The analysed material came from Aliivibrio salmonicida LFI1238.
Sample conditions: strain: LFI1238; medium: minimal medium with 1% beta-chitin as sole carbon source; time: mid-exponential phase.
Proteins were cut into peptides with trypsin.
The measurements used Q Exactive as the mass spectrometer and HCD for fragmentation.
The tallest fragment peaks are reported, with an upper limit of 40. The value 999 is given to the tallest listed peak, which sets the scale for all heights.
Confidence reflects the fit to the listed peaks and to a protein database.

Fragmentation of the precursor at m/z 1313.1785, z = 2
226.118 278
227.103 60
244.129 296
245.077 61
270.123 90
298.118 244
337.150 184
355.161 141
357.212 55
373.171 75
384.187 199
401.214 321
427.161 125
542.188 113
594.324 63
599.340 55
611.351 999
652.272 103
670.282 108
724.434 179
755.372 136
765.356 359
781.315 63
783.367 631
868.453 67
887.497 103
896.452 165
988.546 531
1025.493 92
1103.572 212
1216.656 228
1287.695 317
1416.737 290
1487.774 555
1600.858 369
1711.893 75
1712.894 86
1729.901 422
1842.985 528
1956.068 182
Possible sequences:
#1 [Gln->pyro-Glu]-QWEDKIIELAEALDTYIPLPER, probability 99%
Modifications: cyclisation to pyroglutamate on the N-terminus
Molecular formula: C121H185N27O38
Calculated mass: 2624.3374 Da
Mass error: +1.9 ppm
Share of listed intensity explained: 94%
Cleavages seen: 17 of 21
Protein's organism: Aliivibrio salmonicida
Precursor neutral mass: 2624.342 Da
Order not fixed by the main ion series: Q1-W2, P18-L19, P20-R22
Labelled peaks:
226.118 278 n/a
227.103 60 int PE
244.129 296 int DK
245.077 61 int ED
270.123 90 a2
298.118 244 b2
337.150 184 n/a
355.161 141 int EDK-18
357.212 55 int DKI
373.171 75 int EDK
384.187 199 y3-17
401.214 321 y3
427.161 125 b3
542.188 113 b4
594.324 63 y5-17
599.340 55 n/a
611.351 999 y5
652.272 103 b5-18
670.282 108 b5
724.434 179 y6
755.372 136 a6
765.356 359 b6-18
781.315 63 n/a
783.367 631 b6
868.453 67 a7
887.497 103 y7
896.452 165 b7
988.546 531 y8
1025.493 92 b8
1103.572 212 y9
1216.656 228 y10
1287.695 317 y11
1416.737 290 y12
1487.774 555 y13
1600.858 369 y14
1711.893 75 y15-18
1712.894 86 y15-18 13C
1729.901 422 y15
1842.985 528 y16
1956.068 182 y17